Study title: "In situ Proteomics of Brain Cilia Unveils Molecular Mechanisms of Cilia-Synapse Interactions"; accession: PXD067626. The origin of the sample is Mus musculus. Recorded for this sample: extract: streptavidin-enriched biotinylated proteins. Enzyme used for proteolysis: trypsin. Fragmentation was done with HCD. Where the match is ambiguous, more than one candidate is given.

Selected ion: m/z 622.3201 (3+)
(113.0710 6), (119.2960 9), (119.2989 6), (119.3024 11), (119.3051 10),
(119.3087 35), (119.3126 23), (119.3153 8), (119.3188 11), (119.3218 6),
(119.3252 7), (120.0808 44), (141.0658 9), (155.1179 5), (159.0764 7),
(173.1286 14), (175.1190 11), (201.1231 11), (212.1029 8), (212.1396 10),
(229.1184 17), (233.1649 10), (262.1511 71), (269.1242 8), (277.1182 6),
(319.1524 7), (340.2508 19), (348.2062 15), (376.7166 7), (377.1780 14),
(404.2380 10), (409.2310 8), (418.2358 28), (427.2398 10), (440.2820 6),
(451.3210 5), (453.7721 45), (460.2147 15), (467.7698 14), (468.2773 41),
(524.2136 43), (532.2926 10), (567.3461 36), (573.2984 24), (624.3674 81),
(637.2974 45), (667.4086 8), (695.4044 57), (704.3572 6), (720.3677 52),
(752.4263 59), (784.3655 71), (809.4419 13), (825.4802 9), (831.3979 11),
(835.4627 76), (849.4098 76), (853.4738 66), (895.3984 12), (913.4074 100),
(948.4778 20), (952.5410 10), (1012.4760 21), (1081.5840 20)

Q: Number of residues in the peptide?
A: Length: 14 residues.

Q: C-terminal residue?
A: Residue: arginine (R).

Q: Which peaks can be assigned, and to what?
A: imm. F 120.0808; int GT-H2O 141.0658; int GT 159.0764; int TV-CO 173.1286; y1 175.1190; int TV 201.1231; int VE 229.1184; y2 262.1511; int EF 277.1182; y5^2+ 319.1524; y3 377.1780; a1 440.2820; y4-CH4SO 460.2147; b1 468.2773; y4 524.2136; b2 567.3461; y5-CH4SO 573.2984; b3 624.3674; y5 637.2974; a4 667.4086; b4 695.4044; y6-CH4SO 720.3677; b5 752.4263; y6 784.3655; a6 825.4802; b6-H2O 835.4627; y7-CH4SO 849.4098; b6 853.4738; y7-H2O 895.3984; y7 913.4074; y8-CH4SO 948.4778; b7 952.5410; y8 1012.4760; b8 1081.5840

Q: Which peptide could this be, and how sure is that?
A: (+304.21)-YVGAGTVEFIM(+15.99)DSR
How sure: 99%

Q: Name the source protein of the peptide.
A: Methylcrotonoyl-CoA carboxylase subunit alpha, mitochondrial (Mccc1, Q99MR8), residues 311 to 324.

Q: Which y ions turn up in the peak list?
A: y1, y2, y3, y4, y5, y6, y7 and y8.

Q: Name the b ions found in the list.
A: b1, b2, b3, b4, b5, b6, b7 and b8.

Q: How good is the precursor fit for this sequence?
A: The mass error is +1.2 ppm, as the calculated m/z is 622.3193.